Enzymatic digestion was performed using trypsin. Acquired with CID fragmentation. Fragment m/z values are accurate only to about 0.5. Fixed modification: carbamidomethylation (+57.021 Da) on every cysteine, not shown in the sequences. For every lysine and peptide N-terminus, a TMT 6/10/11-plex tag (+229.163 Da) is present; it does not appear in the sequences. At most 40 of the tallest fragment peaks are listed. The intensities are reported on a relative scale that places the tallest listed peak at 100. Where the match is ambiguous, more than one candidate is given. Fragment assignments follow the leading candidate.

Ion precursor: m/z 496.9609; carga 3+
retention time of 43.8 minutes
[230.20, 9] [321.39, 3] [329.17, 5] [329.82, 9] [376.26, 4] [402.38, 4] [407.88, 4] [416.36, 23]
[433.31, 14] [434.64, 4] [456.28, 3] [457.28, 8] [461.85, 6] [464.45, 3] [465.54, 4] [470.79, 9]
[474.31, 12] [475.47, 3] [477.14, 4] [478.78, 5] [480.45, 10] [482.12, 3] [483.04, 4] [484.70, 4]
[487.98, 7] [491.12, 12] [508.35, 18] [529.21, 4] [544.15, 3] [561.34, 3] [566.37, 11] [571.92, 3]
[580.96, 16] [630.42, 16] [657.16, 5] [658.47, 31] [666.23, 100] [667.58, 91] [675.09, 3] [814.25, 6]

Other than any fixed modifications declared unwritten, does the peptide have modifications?
Yes. To report: dioxidation on W3.

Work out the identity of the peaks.
658.47 = y4+, 416.36 = b4++ or y2-NH3+, 580.96 = y7++, 433.31 = y2+, 491.12 = precursor-H2O+++, 329.82 = y4++, 457.28 = b2+, 329.17 = b1+, 376.26 = y1+, 561.34 = y3+

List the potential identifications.
* VQW(+31.99)RPQGK (prob. 90%)

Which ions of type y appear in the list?
y1, y2, y3, y4 and y7.